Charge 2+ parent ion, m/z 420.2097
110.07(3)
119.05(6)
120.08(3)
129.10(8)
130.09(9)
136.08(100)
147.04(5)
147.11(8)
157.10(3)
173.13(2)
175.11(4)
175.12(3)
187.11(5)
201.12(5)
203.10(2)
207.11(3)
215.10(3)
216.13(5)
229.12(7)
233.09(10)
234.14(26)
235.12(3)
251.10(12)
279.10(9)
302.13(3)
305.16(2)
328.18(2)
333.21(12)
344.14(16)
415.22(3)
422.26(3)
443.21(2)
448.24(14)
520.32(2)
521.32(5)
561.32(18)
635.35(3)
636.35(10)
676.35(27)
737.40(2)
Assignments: 129.10: y1-H2O, 130.09: y1-NH3, 136.08: Y immonium, 147.11: y1, 187.11: int. VS, 201.12: int. DI-CO, 215.10: int. DV, 216.13: y2-H2O, 229.12: int. DI, 234.14: y2, 251.10: a2, 279.10: b2, 302.13: int. DVS, 328.18: int. IDV, 333.21: y3, 344.14: int. DID, 415.22: int. IDVS, 443.21: int. DIDV, 448.24: y4, 561.32: y5, 676.35: y6
Proposed sequence: YDIDVSK
Chance of being right: 0.99
Competing matches: none in contention
Calculated mass: 838.4072 Da
Precursor mass error: -2.9 ppm
Cleavages seen: 6 of 6
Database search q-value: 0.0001
Measured neutral mass: 838.405 Da

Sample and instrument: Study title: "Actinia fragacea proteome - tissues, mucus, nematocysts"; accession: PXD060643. The sample was prepared from Actinia fragacea. Conditions of this sample: extract: SDT buffer protein extract, trypsin digest. Digestion protease: trypsin. Instrument and fragmentation method: Q Exactive HF, HCD.